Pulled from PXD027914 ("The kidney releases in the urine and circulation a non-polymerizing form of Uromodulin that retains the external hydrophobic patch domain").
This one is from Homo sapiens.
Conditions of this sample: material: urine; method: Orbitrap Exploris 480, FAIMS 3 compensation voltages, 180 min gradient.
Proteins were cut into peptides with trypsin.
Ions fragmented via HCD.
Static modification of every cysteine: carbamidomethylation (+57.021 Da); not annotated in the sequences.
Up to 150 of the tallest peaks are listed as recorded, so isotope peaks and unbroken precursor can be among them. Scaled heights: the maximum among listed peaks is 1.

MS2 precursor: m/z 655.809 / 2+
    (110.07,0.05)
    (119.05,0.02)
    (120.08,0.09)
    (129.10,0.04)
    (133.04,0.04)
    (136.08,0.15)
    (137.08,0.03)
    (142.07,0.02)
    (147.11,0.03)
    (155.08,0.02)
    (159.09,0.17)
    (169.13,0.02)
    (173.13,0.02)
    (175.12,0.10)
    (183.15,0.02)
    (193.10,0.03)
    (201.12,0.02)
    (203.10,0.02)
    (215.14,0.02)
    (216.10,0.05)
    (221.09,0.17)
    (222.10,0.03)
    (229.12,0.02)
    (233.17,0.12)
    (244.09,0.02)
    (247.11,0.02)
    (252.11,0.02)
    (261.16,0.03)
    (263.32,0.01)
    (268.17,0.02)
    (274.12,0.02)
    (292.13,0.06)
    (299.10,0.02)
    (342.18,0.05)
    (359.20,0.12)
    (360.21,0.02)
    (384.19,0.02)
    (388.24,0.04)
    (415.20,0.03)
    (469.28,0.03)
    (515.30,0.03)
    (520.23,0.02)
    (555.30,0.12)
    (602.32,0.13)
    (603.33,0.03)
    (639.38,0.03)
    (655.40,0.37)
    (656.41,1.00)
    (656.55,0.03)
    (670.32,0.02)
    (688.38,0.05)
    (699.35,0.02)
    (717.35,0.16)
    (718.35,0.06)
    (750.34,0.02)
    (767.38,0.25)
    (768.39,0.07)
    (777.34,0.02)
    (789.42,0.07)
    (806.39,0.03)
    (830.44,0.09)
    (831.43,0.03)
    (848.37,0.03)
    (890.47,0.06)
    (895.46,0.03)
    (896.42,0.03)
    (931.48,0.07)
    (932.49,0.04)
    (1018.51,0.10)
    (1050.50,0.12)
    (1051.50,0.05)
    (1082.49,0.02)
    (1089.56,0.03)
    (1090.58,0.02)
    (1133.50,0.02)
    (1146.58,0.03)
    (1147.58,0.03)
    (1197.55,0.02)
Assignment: LDWEPDSGHVR, 99%
Mods: none
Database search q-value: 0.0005
Protein: Cadherin-16 (CDH16, O75309)
Protein positions: 501-511
Organism: Homo sapiens
Stretches of unproven order: S7-V10
Peak labels:
- 110.07: imm H
- 159.09: imm W
- 175.12: y1
- 201.12: a2
- 229.12: b2
- 384.19: y7^2+
- 415.20: b3
- 555.30: y5
- 670.32: y6
- 750.34: y7-NH3
- 767.38: y7
- 768.39: y7 isotope
- 896.42: y8
- 1082.49: y9
- 1197.55: y10